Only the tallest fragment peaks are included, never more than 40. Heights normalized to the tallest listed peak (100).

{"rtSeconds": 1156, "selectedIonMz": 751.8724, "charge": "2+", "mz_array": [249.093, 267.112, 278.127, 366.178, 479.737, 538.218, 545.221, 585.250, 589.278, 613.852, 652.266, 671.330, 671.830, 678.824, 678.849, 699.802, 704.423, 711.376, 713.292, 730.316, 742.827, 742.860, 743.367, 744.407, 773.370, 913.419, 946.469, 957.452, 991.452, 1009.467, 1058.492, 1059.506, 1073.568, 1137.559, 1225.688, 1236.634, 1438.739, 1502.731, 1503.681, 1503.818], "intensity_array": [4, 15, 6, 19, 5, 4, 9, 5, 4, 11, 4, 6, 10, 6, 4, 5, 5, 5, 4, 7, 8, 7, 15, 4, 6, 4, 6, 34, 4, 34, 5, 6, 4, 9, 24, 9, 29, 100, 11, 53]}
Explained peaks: 249.093 -> b2-H2O; 267.112 -> b2; 366.178 -> b3; 538.218 -> y4; 652.266 -> y5; 678.824 -> b11++; 742.860 -> parent-H2O++; 743.367 -> parent-NH3++; 991.452 -> y8-H2O; 1009.467 -> y8; 1073.568 -> y9-CH4SO; 1137.559 -> y9; 1236.634 -> y10; 1502.731 -> parent
Proposed sequence: EHVKPLFNM[Oxidation]EDK, 0.99
Mods: oxidation on M9
Monoisotopic mass: 1501.7235 Da
Precursor mass error: +4.5 ppm
Share of listed intensity explained: 46%
Cleavages seen: 6 of 11
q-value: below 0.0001
Source protein: Bleomycin hydrolase (BLMH, Q13867)
Species: Homo sapiens
Order taken from the database: E1-H2, P5-F7, M9-D11

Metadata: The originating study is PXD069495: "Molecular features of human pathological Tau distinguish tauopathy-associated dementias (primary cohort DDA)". The sample comes from Homo sapiens. Sample conditions: material: cerebral cortex; clinical group: Alzheimer disease; extract: sarkosyl-insoluble fraction. Proteins were subjected to digestion with trypsin. Spectrometer: timsTOF Pro.